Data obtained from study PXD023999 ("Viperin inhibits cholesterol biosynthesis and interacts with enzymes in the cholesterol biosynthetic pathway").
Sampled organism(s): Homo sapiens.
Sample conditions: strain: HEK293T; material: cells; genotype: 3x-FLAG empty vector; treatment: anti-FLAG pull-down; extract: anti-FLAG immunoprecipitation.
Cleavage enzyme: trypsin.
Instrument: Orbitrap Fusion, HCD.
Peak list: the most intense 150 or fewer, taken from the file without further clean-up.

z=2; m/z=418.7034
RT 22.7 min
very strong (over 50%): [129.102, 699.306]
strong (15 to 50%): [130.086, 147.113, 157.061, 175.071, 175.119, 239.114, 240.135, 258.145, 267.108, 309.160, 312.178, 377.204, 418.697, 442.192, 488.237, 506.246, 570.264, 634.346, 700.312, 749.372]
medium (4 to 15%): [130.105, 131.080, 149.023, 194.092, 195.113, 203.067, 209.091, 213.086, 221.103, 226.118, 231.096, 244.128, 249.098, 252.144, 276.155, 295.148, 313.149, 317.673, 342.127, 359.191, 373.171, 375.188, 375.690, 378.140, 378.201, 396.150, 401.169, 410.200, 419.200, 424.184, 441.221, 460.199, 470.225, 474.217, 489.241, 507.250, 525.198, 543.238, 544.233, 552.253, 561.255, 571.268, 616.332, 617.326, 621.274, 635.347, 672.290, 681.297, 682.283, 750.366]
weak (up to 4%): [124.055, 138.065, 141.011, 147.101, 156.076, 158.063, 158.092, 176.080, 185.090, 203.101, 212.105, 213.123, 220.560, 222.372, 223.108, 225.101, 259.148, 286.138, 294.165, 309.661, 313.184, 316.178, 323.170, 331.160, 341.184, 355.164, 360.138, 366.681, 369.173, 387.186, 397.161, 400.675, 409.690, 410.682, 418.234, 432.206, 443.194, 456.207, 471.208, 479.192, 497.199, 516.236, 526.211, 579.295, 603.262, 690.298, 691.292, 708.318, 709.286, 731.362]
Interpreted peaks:
147.113: y(1)
276.155: y(2)
377.204: y(3)
506.246: y(4)
634.346: y(5)
317.673: y(5)(2+)
749.372: y(6)
375.188: y(6)(2+)
203.067: b(2)
331.160: b(3)
460.199: b(4)
561.255: b(5)
690.298: b(6)
129.102: y(1)-H2O
130.086: y(1)-NH3
258.145: y(2)-H2O
359.191: y(3)-H2O
488.237: y(4)-H2O
616.332: y(5)-H2O
617.326: y(5)-NH3
309.160: y(5)-NH3(2+)
731.362: y(6)-H2O
366.681: y(6)-NH3(2+)
313.149: b(3)-H2O
442.192: b(4)-H2O
543.238: b(5)-H2O
544.233: b(5)-NH3
672.290: b(6)-H2O
175.071: a(2)
409.690: precursor-H2O(2+)
342.127: int(ETE-H2O)
355.164: int(DKE-H2O)
360.138: int(ETE)
373.171: int(DKE)
474.217: int(DKET)
130.105: y(1)-H2O iso1
259.148: y(2)-H2O iso1
309.661: y(5)-NH3(2+) iso1
375.690: y(6)(2+) iso1
443.194: b(4)-H2O iso1
489.241: y(4)-H2O iso1
507.250: y(4) iso1
635.347: y(5) iso1
Best match: SDKETEK, probability 99%
Mods: none
Explained intensity: 47%
Backbone bonds with an ion: 6 of 6
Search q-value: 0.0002
Species: Homo sapiens
Neutral mass: 835.392 Da